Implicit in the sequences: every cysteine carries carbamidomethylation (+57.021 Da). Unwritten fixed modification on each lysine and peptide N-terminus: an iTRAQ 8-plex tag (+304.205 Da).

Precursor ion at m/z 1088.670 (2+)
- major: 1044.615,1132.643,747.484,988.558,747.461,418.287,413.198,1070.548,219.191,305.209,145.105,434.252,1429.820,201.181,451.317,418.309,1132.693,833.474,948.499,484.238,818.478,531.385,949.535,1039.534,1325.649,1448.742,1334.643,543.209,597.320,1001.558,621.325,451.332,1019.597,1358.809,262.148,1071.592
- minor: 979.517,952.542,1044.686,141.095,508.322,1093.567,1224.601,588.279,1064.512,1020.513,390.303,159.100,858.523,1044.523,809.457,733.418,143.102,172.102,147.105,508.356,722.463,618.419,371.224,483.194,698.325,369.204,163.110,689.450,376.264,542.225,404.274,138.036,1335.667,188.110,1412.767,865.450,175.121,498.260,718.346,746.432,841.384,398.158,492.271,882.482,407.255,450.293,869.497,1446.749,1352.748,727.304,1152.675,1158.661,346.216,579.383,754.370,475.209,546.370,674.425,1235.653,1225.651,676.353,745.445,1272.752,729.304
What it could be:
- ILSAESNLPTVPAAGK, probability 0.99
Modifications: only the fixed ones; Bond coverage: 8 of 15; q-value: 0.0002; Order not shown by the fragments: I1-L2, S6-L8, P9-V11, P12-A13, A14-G15
Identified fragments: 390.303 a1 | 451.317 y1 | 531.385 b2 | 579.383 y3 | 618.419 b3 | 689.450 b4 | 747.461 y5 | 818.478 b5 | 1001.558 b7-H2O | 1044.615 y8 | 1132.643 b8 | 1358.809 y11 | 1412.767 b11-NH3 | 1429.820 b11

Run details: The analysed material came from Arachis hypogaea. Experimental condition: run type: fraction series; material: shell; extract: high-pH reversed-phase peptide fraction; itraq channels: mixed treatment conditions. Protease: trypsin. Recorded on TripleTOF 5600.